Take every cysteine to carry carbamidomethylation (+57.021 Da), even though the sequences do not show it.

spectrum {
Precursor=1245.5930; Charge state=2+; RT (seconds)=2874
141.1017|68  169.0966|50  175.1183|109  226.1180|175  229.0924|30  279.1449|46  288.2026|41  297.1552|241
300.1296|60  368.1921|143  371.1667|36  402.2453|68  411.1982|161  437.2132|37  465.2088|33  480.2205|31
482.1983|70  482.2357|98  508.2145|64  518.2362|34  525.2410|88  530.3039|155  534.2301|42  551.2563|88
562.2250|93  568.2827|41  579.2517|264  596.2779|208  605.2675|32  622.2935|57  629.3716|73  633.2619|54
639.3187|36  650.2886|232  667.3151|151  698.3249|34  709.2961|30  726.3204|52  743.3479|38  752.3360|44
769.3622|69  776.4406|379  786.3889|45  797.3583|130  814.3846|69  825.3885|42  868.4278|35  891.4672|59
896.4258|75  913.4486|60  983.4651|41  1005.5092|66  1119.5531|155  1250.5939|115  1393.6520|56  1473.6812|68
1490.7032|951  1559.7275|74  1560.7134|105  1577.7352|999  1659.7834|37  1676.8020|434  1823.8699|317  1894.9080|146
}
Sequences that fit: {"APQANNAFVSPE[Methyl]MNNDFVQNLR": "good"}
Calculated mass: 2489.1758 Da
Explained intensity: 88%
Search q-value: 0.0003
From protein: TonB-dependent receptor (CTM53_00360, A0AAJ3VD87)
Organism: Prevotella intermedia
Measured neutral mass: 2489.171 Da
Ions assigned: {"1577.7352": "y13+", "1490.7032": "y12+", "1676.8020": "y14+", "776.4406": "y6+", "1823.8699": "y15+", "579.2517": "b6-NH3+", "297.1552": "b3+", "650.2886": "b7-NH3+", "596.2779": "b6+", "226.1180": "internal PQ", "411.1982": "internal PQAN", "530.3039": "y4+", "1119.5531": "y9+", "667.3151": "b7+", "1894.9080": "y16+", "368.1921": "b4+", "797.3583": "b8-NH3+", "1250.5939": "y10+", "175.1183": "y1+", "1560.7134": "y13-NH3+", "482.2357": "b5+", "525.2410": "internal PQANN", "896.4258": "b9-NH3+", "1559.7275": "y13-H2O+", "629.3716": "y5+", "814.3846": "b8+", "1473.6812": "y12-NH3+", "402.2453": "y3+", "141.1017": "a2+", "1005.5092": "y8+", "300.1296": "internal ANN", "913.4486": "b9+", "891.4672": "y7+", "1393.6520": "y11+", "169.0966": "b2+", "279.1449": "b3-H2O+", "786.3889": "a8+", "568.2827": "a6+", "288.2026": "y2+", "983.4651": "b10-NH3+", "1659.7834": "y14-NH3+", "371.1667": "internal ANNA", "639.3187": "a7+", "465.2088": "b5-NH3+", "229.0924": "internal NN"}

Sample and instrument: The specimen is from Prevotella intermedia ATCC 25611 = DSM 20706. The digest was prepared with trypsin. These spectra were measured on Orbitrap Fusion Lumos.